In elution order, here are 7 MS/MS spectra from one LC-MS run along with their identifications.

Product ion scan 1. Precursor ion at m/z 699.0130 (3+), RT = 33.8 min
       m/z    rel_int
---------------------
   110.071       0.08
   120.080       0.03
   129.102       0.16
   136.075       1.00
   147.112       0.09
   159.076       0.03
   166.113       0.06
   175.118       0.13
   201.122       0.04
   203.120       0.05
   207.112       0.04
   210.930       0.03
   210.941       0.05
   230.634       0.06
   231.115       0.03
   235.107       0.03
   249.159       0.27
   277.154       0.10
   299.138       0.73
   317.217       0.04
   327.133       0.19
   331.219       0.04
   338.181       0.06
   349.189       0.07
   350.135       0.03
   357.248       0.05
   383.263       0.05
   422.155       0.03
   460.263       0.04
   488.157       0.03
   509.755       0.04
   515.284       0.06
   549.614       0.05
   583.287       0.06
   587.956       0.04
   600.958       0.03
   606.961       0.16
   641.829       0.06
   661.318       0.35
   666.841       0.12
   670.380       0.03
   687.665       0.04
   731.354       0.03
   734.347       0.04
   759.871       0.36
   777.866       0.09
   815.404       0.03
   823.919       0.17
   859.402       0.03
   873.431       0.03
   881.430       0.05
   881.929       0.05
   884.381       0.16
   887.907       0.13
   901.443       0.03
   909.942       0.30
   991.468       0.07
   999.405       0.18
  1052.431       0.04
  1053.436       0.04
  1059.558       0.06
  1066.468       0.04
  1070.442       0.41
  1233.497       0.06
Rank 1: LYGDKGETSDIVLEDERR, 99%
Peak labels:
136.075 imm Y
166.113 y2^2+
175.118 y1
230.634 y3^2+
249.159 a2
277.154 b2
331.219 y2
460.263 y3
515.284 y8^2+
587.956 y15^3+
606.961 y16^3+
661.318 y17^3+
666.841 y11^2+
731.354 y12^2+
759.871 y13^2+
815.404 y14-NH3^2+
823.919 y14^2+
881.430 y15^2+
881.929 y15^2+ 13C
909.942 y16^2+
991.468 y17^2+
1066.468 b10

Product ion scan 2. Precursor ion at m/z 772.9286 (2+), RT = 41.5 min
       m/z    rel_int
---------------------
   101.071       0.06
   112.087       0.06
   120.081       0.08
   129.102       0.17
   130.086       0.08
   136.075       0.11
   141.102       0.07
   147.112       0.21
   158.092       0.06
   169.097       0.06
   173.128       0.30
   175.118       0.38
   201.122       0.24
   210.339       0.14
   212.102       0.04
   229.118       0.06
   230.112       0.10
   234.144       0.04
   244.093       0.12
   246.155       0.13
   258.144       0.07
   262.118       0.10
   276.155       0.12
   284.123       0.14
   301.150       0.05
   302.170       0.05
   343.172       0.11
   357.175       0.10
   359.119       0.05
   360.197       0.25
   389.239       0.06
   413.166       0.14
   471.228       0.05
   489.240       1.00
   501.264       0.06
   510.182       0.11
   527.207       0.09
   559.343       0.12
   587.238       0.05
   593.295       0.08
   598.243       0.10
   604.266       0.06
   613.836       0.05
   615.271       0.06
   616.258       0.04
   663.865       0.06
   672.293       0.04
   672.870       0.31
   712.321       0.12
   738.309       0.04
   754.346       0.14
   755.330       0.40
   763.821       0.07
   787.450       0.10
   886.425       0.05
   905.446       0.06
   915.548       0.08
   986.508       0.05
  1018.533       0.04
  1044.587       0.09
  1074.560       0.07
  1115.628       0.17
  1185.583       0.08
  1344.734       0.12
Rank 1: TVTQAEKLDGLLEK, 99%
Peak labels:
101.071 imm Q
129.102 y1-H2O
130.086 y1-NH3
147.112 y1
173.128 a2
201.122 b2
258.144 y2-H2O
276.155 y2
301.150 int TQA
302.170 b3
389.239 y3
501.264 b5
559.343 y5
613.836 y11-NH3^2+
663.865 y12-H2O^2+
672.870 y12^2+
787.450 y7
915.548 y8
986.508 b9
1044.587 y9
1115.628 y10
1344.734 y12

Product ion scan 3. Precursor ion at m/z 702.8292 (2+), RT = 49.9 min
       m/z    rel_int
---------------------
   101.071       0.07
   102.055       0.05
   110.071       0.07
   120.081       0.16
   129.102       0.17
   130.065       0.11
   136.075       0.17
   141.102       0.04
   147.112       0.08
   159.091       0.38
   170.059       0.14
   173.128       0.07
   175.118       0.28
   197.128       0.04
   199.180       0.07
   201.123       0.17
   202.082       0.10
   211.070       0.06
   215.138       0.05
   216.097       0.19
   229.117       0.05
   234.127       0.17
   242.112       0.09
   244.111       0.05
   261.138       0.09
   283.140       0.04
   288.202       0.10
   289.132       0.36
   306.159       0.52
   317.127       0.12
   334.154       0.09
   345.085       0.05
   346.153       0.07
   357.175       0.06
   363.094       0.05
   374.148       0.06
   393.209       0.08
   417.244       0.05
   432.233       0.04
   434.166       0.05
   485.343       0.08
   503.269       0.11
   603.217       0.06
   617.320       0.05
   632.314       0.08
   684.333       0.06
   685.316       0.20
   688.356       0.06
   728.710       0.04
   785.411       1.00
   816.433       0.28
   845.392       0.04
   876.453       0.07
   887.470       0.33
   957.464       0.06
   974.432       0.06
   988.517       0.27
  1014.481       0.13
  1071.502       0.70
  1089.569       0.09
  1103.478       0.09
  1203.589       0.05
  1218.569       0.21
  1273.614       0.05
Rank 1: WFGGGDPAAEEIR, 99%
Peak labels:
102.055 imm E
120.081 imm F
159.091 imm W
175.118 y1
288.202 y2
306.159 a2
334.154 b2
393.209 y7^2+
417.244 y3
617.320 y5
688.356 y6
785.411 y7
957.464 y9
1014.481 y10
1071.502 y11
1218.569 y12

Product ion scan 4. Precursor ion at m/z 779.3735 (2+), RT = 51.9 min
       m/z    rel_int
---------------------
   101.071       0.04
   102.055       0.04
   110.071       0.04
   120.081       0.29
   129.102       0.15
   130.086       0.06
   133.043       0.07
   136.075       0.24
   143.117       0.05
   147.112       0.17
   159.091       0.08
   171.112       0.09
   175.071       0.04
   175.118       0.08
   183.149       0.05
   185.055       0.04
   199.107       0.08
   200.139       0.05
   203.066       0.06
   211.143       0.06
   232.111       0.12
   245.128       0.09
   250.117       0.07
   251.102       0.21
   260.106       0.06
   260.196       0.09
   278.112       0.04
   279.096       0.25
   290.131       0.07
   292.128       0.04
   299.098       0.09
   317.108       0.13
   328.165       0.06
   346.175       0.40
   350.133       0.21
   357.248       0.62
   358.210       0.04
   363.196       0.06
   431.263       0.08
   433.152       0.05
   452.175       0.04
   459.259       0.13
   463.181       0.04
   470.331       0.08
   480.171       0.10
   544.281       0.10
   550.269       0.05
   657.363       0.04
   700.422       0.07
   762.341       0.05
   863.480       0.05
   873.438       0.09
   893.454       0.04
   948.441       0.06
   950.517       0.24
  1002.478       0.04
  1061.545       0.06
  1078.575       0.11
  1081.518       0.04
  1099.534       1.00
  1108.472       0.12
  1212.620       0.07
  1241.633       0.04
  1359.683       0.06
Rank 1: DSNYQSYTEIPLK, 99%
Peak labels:
101.071 imm Q
102.055 imm E
129.102 y1-H2O
130.086 y1-NH3
136.075 imm Y
147.112 y1
175.071 a2
185.055 b2-H2O
203.066 b2
260.196 y2
299.098 b3-H2O
317.108 b3
357.248 y3
452.175 a4
470.331 y4
480.171 b4
700.422 y6
863.480 y7
950.517 y8
1061.545 y9-NH3
1078.575 y9
1241.633 y10

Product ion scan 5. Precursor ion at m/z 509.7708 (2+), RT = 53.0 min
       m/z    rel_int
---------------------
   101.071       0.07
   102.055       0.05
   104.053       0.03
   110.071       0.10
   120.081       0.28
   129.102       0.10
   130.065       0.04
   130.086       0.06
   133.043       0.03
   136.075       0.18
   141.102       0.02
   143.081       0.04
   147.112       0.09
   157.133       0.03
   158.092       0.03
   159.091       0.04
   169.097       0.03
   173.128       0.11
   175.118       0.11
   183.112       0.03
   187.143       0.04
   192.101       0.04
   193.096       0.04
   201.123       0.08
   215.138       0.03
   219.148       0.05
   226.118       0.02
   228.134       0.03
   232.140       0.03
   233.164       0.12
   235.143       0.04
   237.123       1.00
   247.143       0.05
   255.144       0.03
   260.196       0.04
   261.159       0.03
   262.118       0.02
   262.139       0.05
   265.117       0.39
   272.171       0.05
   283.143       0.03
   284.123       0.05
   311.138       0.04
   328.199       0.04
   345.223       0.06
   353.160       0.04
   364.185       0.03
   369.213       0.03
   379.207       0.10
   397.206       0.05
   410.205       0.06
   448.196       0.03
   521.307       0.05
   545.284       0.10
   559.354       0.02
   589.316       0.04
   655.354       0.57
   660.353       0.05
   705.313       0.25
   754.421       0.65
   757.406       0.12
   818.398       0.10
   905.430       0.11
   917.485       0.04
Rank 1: TYVFYLGR, 99%
Peak labels:
120.081 imm F
136.075 imm Y
158.092 y1-NH3
175.118 y1
219.148 int VF-CO
232.140 y2
237.123 a2
247.143 int VF
265.117 b2
283.143 int FY-CO
311.138 int FY
328.199 y3-NH3
345.223 y3
364.185 b3
410.205 int YVF
655.354 y5
754.421 y6
917.485 y7

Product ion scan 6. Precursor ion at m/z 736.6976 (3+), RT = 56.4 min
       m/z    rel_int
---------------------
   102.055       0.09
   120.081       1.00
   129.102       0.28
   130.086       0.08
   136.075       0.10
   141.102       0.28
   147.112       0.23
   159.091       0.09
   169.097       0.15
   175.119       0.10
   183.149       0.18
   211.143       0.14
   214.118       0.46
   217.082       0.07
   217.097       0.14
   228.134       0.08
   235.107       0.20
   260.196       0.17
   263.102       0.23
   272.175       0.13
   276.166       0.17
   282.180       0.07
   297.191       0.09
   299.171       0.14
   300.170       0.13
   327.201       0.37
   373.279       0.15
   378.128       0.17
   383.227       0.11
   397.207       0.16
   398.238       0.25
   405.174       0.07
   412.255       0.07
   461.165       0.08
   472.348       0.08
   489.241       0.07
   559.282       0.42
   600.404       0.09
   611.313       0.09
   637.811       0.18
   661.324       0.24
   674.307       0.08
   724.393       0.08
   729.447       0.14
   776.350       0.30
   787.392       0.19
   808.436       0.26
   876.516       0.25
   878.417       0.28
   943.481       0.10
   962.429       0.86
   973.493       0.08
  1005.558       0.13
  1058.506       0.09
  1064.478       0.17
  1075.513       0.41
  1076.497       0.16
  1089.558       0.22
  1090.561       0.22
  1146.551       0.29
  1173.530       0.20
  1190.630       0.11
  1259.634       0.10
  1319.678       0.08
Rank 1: FDDTNPAKENAEFEQVILK, 99%
Peak labels:
102.055 imm E
120.081 imm F
129.102 y1-H2O
130.086 y1-NH3
147.112 y1
235.107 a2
260.196 y2
263.102 b2
297.191 int PAK
373.279 y3
378.128 b3
405.174 int FEQ
461.165 b4-H2O
472.348 y4
600.404 y5
611.313 int PAKENA
724.393 y12^2+
729.447 y6
808.436 y14^2+
876.516 y7
973.493 y17^2+
1005.558 y8
1190.630 y10
1319.678 y11

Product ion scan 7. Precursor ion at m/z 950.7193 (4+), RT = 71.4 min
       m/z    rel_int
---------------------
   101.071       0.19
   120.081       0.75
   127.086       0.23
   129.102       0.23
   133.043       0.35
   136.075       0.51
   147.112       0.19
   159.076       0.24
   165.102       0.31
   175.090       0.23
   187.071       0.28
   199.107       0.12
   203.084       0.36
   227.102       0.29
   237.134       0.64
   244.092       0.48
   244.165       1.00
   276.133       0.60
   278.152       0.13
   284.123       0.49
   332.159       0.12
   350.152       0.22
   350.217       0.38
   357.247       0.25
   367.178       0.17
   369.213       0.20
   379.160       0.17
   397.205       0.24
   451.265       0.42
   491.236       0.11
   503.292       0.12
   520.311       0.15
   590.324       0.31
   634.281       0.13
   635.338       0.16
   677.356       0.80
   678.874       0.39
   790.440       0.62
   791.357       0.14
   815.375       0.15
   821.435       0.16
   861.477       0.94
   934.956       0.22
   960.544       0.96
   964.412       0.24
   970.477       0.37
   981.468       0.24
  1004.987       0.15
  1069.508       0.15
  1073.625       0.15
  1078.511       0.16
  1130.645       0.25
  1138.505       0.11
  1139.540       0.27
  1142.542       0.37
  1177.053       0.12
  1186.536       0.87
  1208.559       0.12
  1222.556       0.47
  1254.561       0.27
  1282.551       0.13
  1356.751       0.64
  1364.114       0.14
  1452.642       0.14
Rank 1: VHLTPLSYESLEHASGFASEQC(cam)PEGIVAISSNTLR, 90%
Peak labels:
101.071 imm Q
120.081 imm F
133.043 imm C(cam)
136.075 imm Y
159.076 int AS
199.107 int TP
227.102 int PE
237.134 b2
276.133 int GFA
284.123 int PEG
350.217 b3
397.205 int PEGI
451.265 b4
503.292 y4
590.324 y5
677.356 y6
678.874 y13^2+
790.440 y7
815.375 b22^3+
861.477 y8
934.956 b17^2+
960.544 y9
970.477 b18^2+
1004.987 b19-H2O^2+
1069.508 b20-H2O^2+
1073.625 y10
1078.511 b20^2+
1130.645 y11
1142.542 b21^2+
1222.556 b22^2+
1356.751 y13
1364.114 b25^2+
Another precursor seems to contribute: DAGYGGLGLSIEGPSKAEINC(cam)VDNEDGTC(cam)SVDYLPK, charge 4, m/z 950.93; its peaks: y1 147.112, b2 187.071, b3 244.092, y2 244.165, y3 357.247, y4 520.311, b7 634.281, y5 635.338, y7 821.435, y8 981.468, y10 1139.540, y11 1254.561

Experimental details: Organism: Actinia fragacea. Sample details: material: nematocysts; extract: SDT buffer protein extract, trypsin digest. Digestion: trypsin. The peptides were measured on Q Exactive HF.